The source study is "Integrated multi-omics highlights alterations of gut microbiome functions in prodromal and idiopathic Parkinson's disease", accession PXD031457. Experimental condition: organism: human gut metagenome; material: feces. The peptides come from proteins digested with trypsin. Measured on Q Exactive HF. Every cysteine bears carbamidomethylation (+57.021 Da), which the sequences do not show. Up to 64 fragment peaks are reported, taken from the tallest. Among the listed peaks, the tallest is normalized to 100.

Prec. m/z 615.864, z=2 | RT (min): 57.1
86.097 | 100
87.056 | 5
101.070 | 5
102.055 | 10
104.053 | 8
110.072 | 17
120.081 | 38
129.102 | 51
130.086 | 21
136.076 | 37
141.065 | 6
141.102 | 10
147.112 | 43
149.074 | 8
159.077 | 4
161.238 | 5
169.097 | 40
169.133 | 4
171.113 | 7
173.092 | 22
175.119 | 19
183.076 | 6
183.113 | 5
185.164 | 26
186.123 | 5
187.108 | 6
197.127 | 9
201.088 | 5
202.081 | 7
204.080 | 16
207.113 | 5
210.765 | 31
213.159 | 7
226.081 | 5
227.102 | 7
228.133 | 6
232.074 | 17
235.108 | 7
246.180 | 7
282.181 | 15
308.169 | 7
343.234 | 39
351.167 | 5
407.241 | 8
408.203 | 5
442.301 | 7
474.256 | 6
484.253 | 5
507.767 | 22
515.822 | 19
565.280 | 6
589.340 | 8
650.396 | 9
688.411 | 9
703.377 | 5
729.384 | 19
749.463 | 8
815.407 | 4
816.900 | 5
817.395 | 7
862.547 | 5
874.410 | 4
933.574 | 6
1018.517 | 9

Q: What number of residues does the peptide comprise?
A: A total of 12 residues.

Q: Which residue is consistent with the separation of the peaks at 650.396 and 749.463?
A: Peak-to-peak difference 99.067; matches valine (V), residue mass 99.068.

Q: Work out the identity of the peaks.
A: 147.11 = y1 +K | 246.18 = y2 +V | 343.23 = y3 +P | 442.30 = y4 +V | 650.40 = y6 +HA | 749.46 = y7 +V | 862.55 = y8 +I | 515.82 = y10²⁺ +PA | 201.09 = b2 +EA | 129.10 = y1-H2O | 130.09 = y1-NH3 | 183.08 = b2-H2O | 351.17 = b4-H2O | 102.06 = a1 | 173.09 = a2 | 282.18 = internal PAI | 308.17 = internal VHA | 407.24 = internal VHAV | 589.34 = internal PAIVHA | 86.10 = imm. L/I | 110.07 = imm. H

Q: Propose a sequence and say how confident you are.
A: EAPAIVHAVPVK - 99%

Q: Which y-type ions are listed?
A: y1, y2, y3, y4, y6, y7, y8 and y10.

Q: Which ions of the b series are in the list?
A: b2.

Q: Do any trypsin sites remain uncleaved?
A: Missed cleavages: none.

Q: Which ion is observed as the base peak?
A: The peak at m/z 86.097 is assigned to imm. L/I, which represents the immonium ion of leucine or isoleucine.